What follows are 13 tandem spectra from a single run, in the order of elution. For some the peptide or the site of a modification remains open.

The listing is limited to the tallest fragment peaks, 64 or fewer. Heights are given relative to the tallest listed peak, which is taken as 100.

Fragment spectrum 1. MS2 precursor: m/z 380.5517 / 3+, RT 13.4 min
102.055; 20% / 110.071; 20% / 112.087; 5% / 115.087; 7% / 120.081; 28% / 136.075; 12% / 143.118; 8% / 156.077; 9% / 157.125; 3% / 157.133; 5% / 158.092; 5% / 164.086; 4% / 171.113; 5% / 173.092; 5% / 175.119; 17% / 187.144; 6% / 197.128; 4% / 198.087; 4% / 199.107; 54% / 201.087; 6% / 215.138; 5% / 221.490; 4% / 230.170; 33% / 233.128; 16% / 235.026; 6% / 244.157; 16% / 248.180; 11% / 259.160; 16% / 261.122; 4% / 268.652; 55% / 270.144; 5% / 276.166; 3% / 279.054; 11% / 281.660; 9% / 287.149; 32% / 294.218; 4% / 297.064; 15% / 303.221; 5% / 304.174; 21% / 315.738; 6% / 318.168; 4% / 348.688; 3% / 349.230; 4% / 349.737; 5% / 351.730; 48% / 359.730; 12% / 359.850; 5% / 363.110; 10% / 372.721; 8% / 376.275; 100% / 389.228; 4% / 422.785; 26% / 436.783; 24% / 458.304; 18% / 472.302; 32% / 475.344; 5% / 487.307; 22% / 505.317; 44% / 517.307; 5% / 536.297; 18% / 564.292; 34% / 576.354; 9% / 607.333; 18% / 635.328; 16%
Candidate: FRPYAEK(+229.16)
Assignment confidence: 95%
Close rivals: none
Bonds covered: 4 of 6; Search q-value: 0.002
Peaks accounted for: 376.275 is y1, 505.317 is y2, 564.292 is b4, 230.170 is tag ion, 287.149 is b2-NH3, 120.081 is immonium F, 487.307 is y2-H2O, 304.174 is b2, 102.055 is immonium E, 536.297 is a4, 607.333 is a5, 635.328 is b5, 244.157 is y2-H2O^2+, 136.075 is immonium Y, 576.354 is y3, 112.087 is immonium R-NH3, 318.168 is b5^2+

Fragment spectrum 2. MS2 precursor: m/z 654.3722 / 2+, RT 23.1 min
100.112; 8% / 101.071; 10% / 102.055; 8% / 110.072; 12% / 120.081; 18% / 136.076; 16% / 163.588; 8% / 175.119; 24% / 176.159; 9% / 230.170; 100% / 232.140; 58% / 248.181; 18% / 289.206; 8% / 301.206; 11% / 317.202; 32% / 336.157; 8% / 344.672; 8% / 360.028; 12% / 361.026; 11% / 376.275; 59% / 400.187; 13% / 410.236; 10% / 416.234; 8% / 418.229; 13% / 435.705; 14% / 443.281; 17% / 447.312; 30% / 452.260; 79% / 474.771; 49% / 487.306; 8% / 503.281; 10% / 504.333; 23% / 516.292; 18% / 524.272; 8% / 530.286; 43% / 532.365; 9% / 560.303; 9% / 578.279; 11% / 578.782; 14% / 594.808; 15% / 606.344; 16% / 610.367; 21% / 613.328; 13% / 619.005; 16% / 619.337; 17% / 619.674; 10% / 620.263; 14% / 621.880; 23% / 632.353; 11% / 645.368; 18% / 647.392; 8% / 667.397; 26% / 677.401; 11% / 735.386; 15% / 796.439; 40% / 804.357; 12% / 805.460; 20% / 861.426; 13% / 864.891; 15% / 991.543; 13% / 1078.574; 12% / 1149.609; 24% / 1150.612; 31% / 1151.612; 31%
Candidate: (+229.16)-SWGATEAK(+229.16)
Assignment confidence: 99%
Close rivals: none
Bonds covered: 6 of 7; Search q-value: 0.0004; Termini: one end was not made by the enzyme
Peaks accounted for: 230.170 is tag ion, 376.275 is y1, 317.202 is b1, 447.312 is y2, 805.460 is y6, 645.368 is precursor-H2O^2+, 991.543 is y7, 613.328 is b4-H2O, 861.426 is b6, 677.401 is y4, 503.281 is b2, 560.303 is b3, 102.055 is immonium E, 289.206 is a1

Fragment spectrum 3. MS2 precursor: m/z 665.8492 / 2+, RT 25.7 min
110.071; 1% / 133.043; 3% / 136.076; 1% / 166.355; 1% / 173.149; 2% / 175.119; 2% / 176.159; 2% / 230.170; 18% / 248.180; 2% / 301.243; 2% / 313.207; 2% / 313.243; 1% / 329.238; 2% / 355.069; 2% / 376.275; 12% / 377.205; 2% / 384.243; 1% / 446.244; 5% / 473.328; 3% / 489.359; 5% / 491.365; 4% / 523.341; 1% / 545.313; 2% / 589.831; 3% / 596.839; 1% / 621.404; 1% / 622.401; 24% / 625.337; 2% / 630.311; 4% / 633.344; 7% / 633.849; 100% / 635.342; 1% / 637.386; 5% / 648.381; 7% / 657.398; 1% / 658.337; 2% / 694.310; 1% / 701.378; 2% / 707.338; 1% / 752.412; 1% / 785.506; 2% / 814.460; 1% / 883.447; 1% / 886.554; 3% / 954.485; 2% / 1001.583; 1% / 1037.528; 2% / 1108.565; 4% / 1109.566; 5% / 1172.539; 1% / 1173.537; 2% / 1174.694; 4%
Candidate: (+229.16)-M(+15.99)AMDNFK(+229.16)
Assignment confidence: 90%
Close rivals: none
Bonds covered: 6 of 6; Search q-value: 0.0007; Termini: one end was not made by the enzyme
Peaks accounted for: 633.849 is precursor-CH4SO^2+, 230.170 is tag ion, 376.275 is y1, 637.386 is y3, 630.311 is b4-CH4SO, 954.485 is y6, 377.205 is b1, 752.412 is y4, 883.447 is y5, 694.310 is b4, 384.243 is b2-CH4SO, 523.341 is y2

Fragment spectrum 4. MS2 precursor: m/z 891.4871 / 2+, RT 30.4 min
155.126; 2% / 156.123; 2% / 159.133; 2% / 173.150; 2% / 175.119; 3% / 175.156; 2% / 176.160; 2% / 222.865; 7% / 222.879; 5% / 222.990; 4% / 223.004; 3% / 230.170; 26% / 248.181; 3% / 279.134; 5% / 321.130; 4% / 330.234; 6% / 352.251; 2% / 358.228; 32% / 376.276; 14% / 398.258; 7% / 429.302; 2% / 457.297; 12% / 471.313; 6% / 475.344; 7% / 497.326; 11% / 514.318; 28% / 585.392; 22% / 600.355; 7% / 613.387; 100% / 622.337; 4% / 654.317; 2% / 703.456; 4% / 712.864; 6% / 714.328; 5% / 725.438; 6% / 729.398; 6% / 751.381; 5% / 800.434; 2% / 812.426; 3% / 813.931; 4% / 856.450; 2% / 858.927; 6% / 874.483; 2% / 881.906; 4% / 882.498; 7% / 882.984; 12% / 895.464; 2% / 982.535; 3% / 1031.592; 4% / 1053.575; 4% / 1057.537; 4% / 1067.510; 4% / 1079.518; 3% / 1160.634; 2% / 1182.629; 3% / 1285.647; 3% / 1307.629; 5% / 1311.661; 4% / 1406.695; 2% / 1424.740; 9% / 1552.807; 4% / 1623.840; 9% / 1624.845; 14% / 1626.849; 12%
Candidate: (+229.16)-QLEEAGAEVEVK(+229.16) with a sodium ion in place of a proton (+21.982 Da); the site is not settled
Assignment confidence: 90%
Close rivals: none
Peaks accounted for: 358.228 is b1, 230.170 is tag ion, 376.276 is y1, 1424.740 is y11, 600.355 is b3, 475.344 is y2, 471.313 is b2, 729.398 is b4, 330.234 is a1, 725.438 is y4, 1307.629 is b10, 1053.575 is y8, 1057.537 is b8, 1311.661 is y10, 982.535 is y7, 1406.695 is b11, 800.434 is b5

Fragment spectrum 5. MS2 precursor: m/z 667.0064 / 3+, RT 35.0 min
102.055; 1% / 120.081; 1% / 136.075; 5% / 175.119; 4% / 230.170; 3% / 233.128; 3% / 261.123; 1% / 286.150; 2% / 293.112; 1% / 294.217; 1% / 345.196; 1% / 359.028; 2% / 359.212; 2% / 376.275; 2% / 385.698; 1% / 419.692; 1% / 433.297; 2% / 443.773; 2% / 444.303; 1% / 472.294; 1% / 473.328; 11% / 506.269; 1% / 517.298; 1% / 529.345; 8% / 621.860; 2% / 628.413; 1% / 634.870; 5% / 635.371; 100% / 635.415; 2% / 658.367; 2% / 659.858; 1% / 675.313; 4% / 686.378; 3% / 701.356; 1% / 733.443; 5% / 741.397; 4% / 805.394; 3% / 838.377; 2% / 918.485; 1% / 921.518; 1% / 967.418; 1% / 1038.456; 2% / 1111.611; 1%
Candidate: (+229.16)-N(+0.98)DSQYEALDPYPK(+229.16)
Assignment confidence: 98%
Close rivals: none
Bonds covered: 8 of 12; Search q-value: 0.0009
Peaks accounted for: 473.328 is y2, 136.075 is immonium Y, 733.443 is y4, 675.313 is b4, 230.170 is tag ion, 376.275 is y1, 1038.456 is b7, 838.377 is b5, 967.418 is b6, 102.055 is immonium E, 345.196 is b1

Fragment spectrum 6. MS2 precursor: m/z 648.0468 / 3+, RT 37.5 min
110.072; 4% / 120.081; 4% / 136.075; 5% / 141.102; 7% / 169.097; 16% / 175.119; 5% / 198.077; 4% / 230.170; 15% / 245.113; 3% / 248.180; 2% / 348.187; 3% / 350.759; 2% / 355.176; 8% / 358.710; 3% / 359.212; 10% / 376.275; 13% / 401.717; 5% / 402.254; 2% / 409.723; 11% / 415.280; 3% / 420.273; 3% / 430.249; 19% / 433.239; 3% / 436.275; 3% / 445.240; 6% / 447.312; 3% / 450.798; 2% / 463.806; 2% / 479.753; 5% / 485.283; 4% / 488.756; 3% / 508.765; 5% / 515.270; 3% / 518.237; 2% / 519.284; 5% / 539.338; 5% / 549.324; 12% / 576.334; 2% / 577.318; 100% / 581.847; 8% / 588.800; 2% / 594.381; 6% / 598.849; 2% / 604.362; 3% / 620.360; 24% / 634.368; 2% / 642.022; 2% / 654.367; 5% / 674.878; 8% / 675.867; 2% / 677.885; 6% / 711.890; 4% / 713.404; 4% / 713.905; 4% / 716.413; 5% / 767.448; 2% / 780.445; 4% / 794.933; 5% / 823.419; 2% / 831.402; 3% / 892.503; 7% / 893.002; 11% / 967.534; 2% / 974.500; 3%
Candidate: (+229.16)-K(+229.16)LPEVDADFAK(+229.16) with a sodium ion in place of a proton (+21.982 Da) (unlocalised)
Assignment confidence: 40%
Close rivals: none
Peaks accounted for: 230.170 is tag ion, 376.275 is y1, 581.847 is b6^2+, 674.878 is b8^2+, 594.381 is y3, 508.765 is y7^2+, 120.081 is immonium F, 780.445 is y5, 447.312 is y2, 350.759 is b2^2+, 463.806 is b4^2+

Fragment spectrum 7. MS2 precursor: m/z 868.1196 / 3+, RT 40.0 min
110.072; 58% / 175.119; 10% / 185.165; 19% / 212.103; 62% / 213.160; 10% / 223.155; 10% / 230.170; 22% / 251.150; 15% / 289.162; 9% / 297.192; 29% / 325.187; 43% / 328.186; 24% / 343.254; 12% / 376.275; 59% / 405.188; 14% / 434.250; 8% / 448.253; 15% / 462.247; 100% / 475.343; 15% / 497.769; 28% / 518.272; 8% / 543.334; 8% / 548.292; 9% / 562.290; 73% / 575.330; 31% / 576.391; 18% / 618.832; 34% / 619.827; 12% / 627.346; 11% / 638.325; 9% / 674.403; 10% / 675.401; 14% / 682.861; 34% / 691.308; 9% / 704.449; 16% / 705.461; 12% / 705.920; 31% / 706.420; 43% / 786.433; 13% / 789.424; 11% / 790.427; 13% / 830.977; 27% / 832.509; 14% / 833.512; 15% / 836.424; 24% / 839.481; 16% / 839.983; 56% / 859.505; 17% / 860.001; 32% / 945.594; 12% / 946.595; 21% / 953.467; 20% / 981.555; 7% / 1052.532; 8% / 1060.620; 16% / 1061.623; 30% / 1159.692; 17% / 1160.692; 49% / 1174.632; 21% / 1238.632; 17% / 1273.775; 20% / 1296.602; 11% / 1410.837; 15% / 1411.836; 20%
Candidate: (+229.16)-AIEWGHAELQPLLQ(+0.98)AQHQM(+15.99)R
Assignment confidence: 25%
Close rivals: (+229.16)-AIEWGHAELQPLLQAQHQ(+0.98)M(+15.99)R, 20%; (+229.16)-AIEWGHAELQPLLQAQ(+0.98)HQM(+15.99)R, 15%
Localization is not certain.
Peaks accounted for for the first candidate: 462.247 is b6^2+, 562.290 is b8^2+, 110.072 is immonium H, 618.832 is b9^2+, 682.861 is b10^2+, 497.769 is b7^2+, 230.170 is tag ion, 1174.632 is y10-CH4SO, 1238.632 is y10, 786.433 is b5, 175.119 is y1, 543.334 is b3

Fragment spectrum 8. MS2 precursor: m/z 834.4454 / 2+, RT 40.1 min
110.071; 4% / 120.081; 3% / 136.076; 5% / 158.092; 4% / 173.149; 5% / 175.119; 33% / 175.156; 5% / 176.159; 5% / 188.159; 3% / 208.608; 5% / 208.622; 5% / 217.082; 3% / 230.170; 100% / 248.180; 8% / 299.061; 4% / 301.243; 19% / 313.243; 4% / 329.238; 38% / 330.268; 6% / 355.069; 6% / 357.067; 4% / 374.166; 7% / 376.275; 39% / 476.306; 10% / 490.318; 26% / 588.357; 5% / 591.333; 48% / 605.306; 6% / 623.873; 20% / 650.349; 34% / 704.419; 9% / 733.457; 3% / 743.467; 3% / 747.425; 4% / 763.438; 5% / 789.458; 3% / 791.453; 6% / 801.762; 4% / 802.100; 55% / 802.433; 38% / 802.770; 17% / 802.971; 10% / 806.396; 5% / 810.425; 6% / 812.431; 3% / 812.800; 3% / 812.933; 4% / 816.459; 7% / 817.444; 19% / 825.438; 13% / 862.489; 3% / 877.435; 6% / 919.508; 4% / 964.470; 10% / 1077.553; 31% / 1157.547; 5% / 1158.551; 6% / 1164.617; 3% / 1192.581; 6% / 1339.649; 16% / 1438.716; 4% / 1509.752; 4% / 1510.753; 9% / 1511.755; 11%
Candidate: (+229.16)-VFN(+0.98)LSAGSTGLSER
Assignment confidence: 99%
Close rivals: none
Bonds covered: 9 of 13; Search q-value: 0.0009
Peaks accounted for: 230.170 is tag ion, 591.333 is b3, 329.238 is b1, 175.119 is y1, 1077.553 is y11, 301.243 is a1, 1339.649 is y13, 825.438 is precursor-H2O^2+, 964.470 is y10, 476.306 is b2, 704.419 is b4, 374.166 is y3-NH3, 791.453 is b5, 877.435 is y9, 1192.581 is y12, 806.396 is y8, 919.508 is b7, 158.092 is y1-NH3, 120.081 is immonium F, 1164.617 is b10, 862.489 is b6

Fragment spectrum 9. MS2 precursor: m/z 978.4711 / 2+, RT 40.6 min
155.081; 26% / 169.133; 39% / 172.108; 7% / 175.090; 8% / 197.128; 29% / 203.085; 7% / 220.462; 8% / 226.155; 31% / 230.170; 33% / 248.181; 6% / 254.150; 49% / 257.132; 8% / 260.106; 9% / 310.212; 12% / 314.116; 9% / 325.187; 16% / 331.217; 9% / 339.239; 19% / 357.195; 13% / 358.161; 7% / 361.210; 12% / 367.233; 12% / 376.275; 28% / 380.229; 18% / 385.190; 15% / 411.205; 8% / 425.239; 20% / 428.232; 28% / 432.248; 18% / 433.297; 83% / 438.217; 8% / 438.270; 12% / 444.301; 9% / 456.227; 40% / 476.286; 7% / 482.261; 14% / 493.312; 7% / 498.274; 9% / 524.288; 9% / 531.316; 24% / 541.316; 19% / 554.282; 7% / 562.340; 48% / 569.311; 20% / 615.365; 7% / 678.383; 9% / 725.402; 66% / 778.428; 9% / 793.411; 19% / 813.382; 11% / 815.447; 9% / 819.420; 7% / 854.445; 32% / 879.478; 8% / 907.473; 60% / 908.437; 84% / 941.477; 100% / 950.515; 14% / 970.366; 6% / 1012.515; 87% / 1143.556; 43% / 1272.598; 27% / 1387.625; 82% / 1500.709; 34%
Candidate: AMGPVIDEMASEYEGK(+229.16)
Assignment confidence: 99%
Close rivals: none
Bonds covered: 13 of 15; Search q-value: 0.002
Peaks accounted for: 941.477 is y6, 1012.515 is y7, 433.297 is y2, 1387.625 is y10, 725.402 is y4, 254.150 is internal GPV, 562.340 is y3, 1143.556 is y8, 456.227 is b5, 169.133 is internal PV-CO, 1500.709 is y11, 230.170 is tag ion, 854.445 is y5, 197.128 is internal PV, 376.275 is y1, 428.232 is a5, 1272.598 is y9, 155.081 is internal GP, 425.239 is internal PVID, 569.311 is b6, 541.316 is a6, 385.190 is internal MGPV, 367.233 is internal GPVI, 310.212 is internal PVI, 813.382 is b8, 260.106 is b3, 175.090 is a2, 438.217 is b5-H2O, 203.085 is b2, 554.282 is internal PVIDE, 358.161 is internal IDE

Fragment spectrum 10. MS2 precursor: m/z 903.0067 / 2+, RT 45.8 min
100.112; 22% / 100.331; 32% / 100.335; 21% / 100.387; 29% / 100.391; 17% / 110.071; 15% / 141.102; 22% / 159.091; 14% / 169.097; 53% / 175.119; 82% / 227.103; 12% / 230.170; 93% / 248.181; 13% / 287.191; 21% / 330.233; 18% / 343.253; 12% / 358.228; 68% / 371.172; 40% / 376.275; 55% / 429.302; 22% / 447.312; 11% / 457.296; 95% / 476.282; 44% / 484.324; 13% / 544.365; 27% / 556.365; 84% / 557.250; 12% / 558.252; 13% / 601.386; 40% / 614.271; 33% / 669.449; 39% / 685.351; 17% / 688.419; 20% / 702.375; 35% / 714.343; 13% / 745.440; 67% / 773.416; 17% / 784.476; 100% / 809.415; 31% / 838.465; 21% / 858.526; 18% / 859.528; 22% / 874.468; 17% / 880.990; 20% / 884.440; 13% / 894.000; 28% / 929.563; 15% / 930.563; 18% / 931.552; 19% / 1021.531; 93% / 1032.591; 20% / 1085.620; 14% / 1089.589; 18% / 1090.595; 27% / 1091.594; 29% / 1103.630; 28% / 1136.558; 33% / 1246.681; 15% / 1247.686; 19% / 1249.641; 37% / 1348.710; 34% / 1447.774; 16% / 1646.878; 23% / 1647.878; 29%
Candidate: (+229.16)-GAVVIDFTAPESTIR
Assignment confidence: 99%
Close rivals: none
Bonds covered: 11 of 14; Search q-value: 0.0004; Termini: one end was not made by the enzyme
Peaks accounted for: 784.476 is b6, 457.296 is b3, 1021.531 is y9, 230.170 is tag ion, 556.365 is b4, 175.119 is y1, 358.228 is b2, 169.097 is internal AP, 476.282 is y4, 669.449 is b5, 1249.641 is y11, 702.375 is y6, 1348.710 is y12, 1136.558 is y10, 894.000 is precursor-H2O^2+, 1103.630 is b9, 141.102 is internal AP-CO, 429.302 is a3, 287.191 is b1, 1032.591 is b8, 931.552 is b7, 330.233 is a2, 874.468 is y8, 773.416 is y7, 685.351 is y6-NH3, 1447.774 is y13, 1085.620 is b9-H2O, 227.103 is internal PE

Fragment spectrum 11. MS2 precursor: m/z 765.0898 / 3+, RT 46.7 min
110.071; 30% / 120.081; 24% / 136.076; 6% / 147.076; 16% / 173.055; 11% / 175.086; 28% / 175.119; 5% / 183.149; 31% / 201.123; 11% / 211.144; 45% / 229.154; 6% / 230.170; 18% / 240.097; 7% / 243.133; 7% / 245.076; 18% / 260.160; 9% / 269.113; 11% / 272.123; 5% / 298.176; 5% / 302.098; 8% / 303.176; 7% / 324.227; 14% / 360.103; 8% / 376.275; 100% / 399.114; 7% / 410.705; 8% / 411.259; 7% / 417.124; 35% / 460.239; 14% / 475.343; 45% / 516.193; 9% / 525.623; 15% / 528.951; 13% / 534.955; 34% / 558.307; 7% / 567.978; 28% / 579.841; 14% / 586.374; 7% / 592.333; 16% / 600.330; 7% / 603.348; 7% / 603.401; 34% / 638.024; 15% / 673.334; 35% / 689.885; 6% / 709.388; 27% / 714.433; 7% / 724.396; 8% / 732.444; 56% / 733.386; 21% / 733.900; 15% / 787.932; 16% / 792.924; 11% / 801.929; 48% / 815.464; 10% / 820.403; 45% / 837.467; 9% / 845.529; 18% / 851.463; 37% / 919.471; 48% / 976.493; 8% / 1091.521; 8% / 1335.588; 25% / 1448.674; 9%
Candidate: (+229.16)-DILDK(+229.16)DGYSHVPIISY
Assignment confidence: 60%
Close rivals: none
Peaks accounted for: 801.929 is b10^2+, 851.463 is b11^2+, 110.071 is immonium H, 230.170 is tag ion, 592.333 is y5, 579.841 is b6^2+, 792.924 is b10-H2O^2+, 269.113 is y2, 724.396 is b9-H2O^2+, 689.885 is b8^2+, 136.076 is immonium Y

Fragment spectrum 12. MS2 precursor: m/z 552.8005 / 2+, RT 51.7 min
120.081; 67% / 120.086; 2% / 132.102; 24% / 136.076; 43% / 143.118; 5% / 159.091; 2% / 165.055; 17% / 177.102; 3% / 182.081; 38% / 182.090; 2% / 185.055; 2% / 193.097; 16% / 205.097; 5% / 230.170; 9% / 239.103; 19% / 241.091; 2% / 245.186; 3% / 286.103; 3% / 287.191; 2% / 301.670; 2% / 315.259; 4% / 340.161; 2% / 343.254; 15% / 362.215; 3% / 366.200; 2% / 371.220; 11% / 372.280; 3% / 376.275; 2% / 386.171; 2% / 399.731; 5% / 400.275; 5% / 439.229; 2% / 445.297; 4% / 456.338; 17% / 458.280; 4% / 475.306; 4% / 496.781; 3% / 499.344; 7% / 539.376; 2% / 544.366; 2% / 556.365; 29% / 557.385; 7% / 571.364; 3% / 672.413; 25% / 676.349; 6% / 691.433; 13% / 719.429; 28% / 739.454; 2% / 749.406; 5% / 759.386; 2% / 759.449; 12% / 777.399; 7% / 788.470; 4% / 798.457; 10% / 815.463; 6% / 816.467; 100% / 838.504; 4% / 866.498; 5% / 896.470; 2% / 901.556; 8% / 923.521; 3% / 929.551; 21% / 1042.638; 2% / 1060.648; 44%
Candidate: (+229.16)-GLVGYFGY
Assignment confidence: 99%
Close rivals: none
Bonds covered: 7 of 7; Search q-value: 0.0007; Termini: one end was not made by the enzyme
Peaks accounted for: 120.081 is immonium F, 136.076 is immonium Y, 182.081 is y1, 556.365 is b4, 719.429 is b5, 239.103 is y2, 691.433 is a5, 230.170 is tag ion, 499.344 is b3, 400.275 is b2, 866.498 is b6, 838.504 is a6, 372.280 is a2, 923.521 is b7, 287.191 is b1, 386.171 is y3

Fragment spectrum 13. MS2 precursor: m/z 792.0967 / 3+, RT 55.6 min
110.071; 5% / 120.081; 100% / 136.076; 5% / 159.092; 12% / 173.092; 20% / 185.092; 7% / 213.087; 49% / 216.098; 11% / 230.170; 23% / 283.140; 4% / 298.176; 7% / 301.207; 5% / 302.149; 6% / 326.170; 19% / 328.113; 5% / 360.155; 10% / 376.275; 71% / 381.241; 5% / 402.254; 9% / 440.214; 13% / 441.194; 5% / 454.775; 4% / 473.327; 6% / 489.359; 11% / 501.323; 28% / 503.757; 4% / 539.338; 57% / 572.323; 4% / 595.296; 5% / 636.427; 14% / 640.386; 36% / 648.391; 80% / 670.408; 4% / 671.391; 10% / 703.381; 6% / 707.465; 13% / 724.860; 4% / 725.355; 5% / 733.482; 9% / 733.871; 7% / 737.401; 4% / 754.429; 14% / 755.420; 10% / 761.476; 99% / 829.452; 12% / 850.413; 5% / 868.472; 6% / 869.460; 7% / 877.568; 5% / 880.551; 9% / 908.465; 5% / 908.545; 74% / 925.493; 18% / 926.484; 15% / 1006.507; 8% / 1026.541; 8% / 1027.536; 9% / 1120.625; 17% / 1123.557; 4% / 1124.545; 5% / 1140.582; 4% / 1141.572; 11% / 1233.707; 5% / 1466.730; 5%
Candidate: (+229.16)-ATVFIFPDLN(+0.98)TGNNTYK(+229.16)
Assignment confidence: 85%
Close rivals: (+229.16)-ATVFIFPDLNTGN(+0.98)NTYK(+229.16), 10%
Localization is not certain.
Bonds covered: 15 of 16
Peaks accounted for for the first candidate: 120.081 is immonium F, 761.476 is b5, 648.391 is b4, 908.545 is b6, 376.275 is y1, 539.338 is y2, 213.087 is internal PD, 640.386 is y3, 501.323 is b3, 230.170 is tag ion, 326.170 is internal PDL, 925.493 is y6, 1120.625 is b8, 754.429 is y4, 1141.572 is y8, 216.098 is internal NT, 360.155 is internal FPD, 880.551 is a6, 402.254 is b2, 1027.536 is y7 13C, 733.482 is a5, 1026.541 is y7, 185.092 is internal PD-CO, 733.871 is y11^2+, 473.327 is a3, 868.472 is y5, 301.207 is b1, 441.194 is internal PDLN(+0.98), 1466.730 is y11, 725.355 is y11-NH3^2+, 136.076 is immonium Y, 1233.707 is b9, 908.465 is y6-NH3, 1124.545 is y8-NH3, 724.860 is y11-H2O^2+, 1123.557 is y8-H2O, 737.401 is y4-NH3

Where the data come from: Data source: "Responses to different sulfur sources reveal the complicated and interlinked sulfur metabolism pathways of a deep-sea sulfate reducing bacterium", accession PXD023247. Organism of origin: Oceanidesulfovibrio marinus. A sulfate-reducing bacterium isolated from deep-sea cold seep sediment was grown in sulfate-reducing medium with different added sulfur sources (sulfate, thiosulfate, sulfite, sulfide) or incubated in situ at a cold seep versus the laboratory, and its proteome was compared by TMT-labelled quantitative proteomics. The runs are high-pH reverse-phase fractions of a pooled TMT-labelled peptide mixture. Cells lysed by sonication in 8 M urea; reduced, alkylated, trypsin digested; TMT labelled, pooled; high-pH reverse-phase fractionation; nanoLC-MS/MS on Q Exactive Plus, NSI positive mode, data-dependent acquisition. Experimental condition: run type: fraction series; strain: CS1; material: cells. Protease used: trypsin. Setup: Q Exactive Plus, HCD.